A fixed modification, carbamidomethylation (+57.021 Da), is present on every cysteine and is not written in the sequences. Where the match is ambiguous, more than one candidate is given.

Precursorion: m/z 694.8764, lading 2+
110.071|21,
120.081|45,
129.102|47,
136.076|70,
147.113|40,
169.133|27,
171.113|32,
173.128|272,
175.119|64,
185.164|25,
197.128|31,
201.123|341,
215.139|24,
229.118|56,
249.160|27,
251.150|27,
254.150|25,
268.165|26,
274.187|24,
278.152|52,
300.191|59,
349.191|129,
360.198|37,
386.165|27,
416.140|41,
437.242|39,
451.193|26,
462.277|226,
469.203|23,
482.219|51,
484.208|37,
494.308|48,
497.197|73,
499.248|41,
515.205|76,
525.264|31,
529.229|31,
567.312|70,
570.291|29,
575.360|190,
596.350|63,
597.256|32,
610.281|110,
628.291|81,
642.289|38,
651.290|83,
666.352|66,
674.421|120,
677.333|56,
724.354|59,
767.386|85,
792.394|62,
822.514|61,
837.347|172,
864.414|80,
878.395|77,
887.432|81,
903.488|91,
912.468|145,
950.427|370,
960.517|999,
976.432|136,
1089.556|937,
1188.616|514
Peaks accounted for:
y9 960.517
y10 1089.556
y11 1188.616
b2 201.123
a2 173.128
y4 462.277
y5 575.360
y3 349.191
y6 674.421
y8 903.488
b3 300.191
int(VE) 229.118
y2 278.152
y1-H2O 129.102
int(EGND) 416.140
y1 147.113
int(GNDV) 386.165
Interpretation: SLVEGNDVLLAMK [0.99]
Mods: none | Monoisotopic mass: 1387.7381 Da | Share of listed intensity explained: 58% | Bond coverage: 10 of 12 | Source protein: Glutaredoxin (PPAR00522_LOCUS16076, A0A7S0VBN1) | Residues: 118-130 | Observed mass: 1387.738 Da | Stretches of unproven order: S1-L2, N6-D7

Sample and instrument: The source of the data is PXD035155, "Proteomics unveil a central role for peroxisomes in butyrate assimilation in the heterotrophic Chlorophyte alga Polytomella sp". Sample organism: Polytomella sp. SAG 198.80. Sample details: strain: SAG 198.80; material: cells; medium: HBP medium with butyrate (1 gC/L); time: exponential growth phase. Proteins were proteolysed with trypsin. Note that the instrument was Q Exactive HF.